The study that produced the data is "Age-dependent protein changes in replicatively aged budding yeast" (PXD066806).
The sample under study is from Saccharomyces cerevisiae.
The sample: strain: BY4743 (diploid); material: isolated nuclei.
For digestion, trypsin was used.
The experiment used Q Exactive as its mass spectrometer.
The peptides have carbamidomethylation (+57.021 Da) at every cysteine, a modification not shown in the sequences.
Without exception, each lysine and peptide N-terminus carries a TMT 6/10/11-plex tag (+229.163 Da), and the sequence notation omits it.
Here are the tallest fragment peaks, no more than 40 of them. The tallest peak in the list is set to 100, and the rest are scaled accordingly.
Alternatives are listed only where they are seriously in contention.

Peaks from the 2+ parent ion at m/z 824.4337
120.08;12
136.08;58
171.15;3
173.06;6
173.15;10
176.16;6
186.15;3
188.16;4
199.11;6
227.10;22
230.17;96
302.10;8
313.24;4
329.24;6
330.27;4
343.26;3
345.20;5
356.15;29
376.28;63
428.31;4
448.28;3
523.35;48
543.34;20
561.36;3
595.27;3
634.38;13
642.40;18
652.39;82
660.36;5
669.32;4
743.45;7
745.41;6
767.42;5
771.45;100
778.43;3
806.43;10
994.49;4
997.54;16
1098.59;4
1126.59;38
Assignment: VVDVEPEEYAVVA 0.99
Molecular formula: C72[13C]4H119N14[15N]O25; Share of listed intensity explained: 53%; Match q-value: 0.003; Source protein: Cell division control protein 48 (CDC48, P25694); Position in protein: 175-187; Organism: Saccharomyces cerevisiae; Measured neutral mass: 1646.853 Da; Cleavage: one end was not made by the enzyme
Fragment matches:
329.24  b1
428.31  b2
543.34  b3
642.40  b4
771.45  b5
997.54  b7
1126.59  b8
743.45  a5
1098.59  a8
356.15  int(EPE)
136.08  imm Y
230.17  cleaved tag